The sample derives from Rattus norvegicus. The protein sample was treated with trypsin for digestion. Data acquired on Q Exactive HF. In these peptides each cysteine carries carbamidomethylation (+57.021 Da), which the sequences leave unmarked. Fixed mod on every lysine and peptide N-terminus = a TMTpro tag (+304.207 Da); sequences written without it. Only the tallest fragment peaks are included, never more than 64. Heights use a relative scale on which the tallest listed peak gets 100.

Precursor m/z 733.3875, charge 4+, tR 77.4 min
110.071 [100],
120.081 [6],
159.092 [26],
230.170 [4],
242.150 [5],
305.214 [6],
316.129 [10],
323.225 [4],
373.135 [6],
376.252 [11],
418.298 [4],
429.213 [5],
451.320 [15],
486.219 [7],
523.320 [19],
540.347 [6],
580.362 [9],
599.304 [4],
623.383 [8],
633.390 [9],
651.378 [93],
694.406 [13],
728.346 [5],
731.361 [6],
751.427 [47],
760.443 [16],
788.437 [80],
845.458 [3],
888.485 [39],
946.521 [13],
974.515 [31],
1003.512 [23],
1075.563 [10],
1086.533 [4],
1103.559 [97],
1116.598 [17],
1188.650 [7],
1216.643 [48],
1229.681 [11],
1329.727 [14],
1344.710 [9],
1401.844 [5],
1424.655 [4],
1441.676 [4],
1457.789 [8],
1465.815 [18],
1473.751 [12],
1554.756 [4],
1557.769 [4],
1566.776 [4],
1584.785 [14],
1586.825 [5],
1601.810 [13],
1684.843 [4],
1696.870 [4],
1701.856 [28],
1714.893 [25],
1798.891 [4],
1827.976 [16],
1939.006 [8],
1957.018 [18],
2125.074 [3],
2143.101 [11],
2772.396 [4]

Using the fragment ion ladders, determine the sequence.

The precursor at m/z 733.3875, charge 4+, has a neutral mass of 2929.521 Da.

With water plus a proton (19.018) as the starting point, the y ladder from the C-terminus reads:
y1 451.320: +432.302 = K(+304.21)
y2 580.362: +129.042 = E
y3 694.406: +114.044 = N
y4 751.427: +57.021 = G
y5 888.485: +137.058 = H
y6 1003.512: +115.027 = D
y7 1116.598: +113.086 = L/I
y8 1229.681: +113.083 = L/I
y9 1344.710: +115.029 = D
y10 1473.751: +129.041 = E
y11 1601.810: +128.059 = Q
y12 1714.893: +113.083 = L/I
y13 1827.976: +113.083 = L/I
y14 1957.018: +129.042 = E
y15 2143.101: +186.083 = W
Difference between MH+ and the last y ion: 787.43 = a stretch of undetermined residues

With a proton (1.007) as the starting point, the b ladder from the N-terminus reads:
b1 376.252: +375.245 = A with the terminal +304.21
b2 523.320: +147.068 = F
b3 651.378: +128.058 = Q
b4 788.437: +137.059 = H
b5 974.515: +186.078 = W
b6 1103.559: +129.044 = E
b7 1216.643: +113.084 = L/I
b8 1329.727: +113.084 = L/I
b9 1457.789: +128.062 = Q
b10 1586.825: +129.036 = E
b11 1701.856: +115.031 = D

Peptide match AFQHWEIIQEDILDHGNEK; calc. mass 2929.522 Da. The mass differences alone cannot distinguish L from I.

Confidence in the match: 99%
Peak annotations: Imm-H = 110.071, Imm-F = 120.081, Imm-W = 159.092, internal IQ = 242.150, intact tag = 305.214, internal WE = 316.129, internal QED = 373.135, b1 = 376.252, internal WEI = 429.213, y1 = 451.320, internal IQED = 486.219, b2 = 523.320, y2 = 580.362, a3 = 623.383, b3 = 651.378, y3 = 694.406, y4 = 751.427, a4 = 760.443, b4 = 788.437, y5 = 888.485, a5 = 946.521, b5 = 974.515, y6 = 1003.512, a6 = 1075.563, b6-NH3 = 1086.533, b6 = 1103.559, y7 = 1116.598, a7 = 1188.650, b7 = 1216.643, y8 = 1229.681, b8 = 1329.727, y9 = 1344.710, b9 = 1457.789, y10 = 1473.751, y11-NH3 = 1584.785, b10 = 1586.825, y11 = 1601.810, b11-NH3 = 1684.843, y12-H2O = 1696.870, b11 = 1701.856, y12 = 1714.893, y13 = 1827.976, y14-H2O = 1939.006, y14 = 1957.018, y15-H2O = 2125.074, y15 = 2143.101